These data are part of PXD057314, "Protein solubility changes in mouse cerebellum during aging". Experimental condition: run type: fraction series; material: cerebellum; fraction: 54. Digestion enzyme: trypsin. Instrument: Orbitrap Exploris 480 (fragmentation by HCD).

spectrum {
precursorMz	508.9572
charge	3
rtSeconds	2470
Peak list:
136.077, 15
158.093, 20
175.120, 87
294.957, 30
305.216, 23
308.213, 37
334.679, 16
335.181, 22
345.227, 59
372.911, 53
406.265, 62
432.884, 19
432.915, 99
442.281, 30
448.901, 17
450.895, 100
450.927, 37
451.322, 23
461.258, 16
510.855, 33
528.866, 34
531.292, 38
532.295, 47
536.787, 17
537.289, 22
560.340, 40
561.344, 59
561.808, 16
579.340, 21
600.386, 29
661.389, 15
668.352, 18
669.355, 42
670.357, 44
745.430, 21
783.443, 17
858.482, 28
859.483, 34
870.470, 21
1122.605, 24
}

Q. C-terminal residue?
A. Arginine, written R.

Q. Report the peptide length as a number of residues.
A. Residues: 12.

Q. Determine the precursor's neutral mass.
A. 1523.850 Da, calculated as (m/z − 1.00728) × 3.

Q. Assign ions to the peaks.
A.
ion	m/z
y1	175.120
y3	345.227
y5	531.292
y6	668.352
y6++	334.679
b1	406.265
b3	560.340
y1-NH3	158.093
tag ion	305.216

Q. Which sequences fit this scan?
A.
#1 [TMTpro]-TPGPSLHADAVR - confident, 99%

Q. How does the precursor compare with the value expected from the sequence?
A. The calculated value is m/z 508.9533, and the resulting error is +7.7 ppm.

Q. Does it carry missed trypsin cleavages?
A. The peptide contains none.

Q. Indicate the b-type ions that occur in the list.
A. b1 and b3.

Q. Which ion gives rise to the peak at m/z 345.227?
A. For m/z 345.227, the assignment is y3: the last 3 residues (AVR), charge 1+.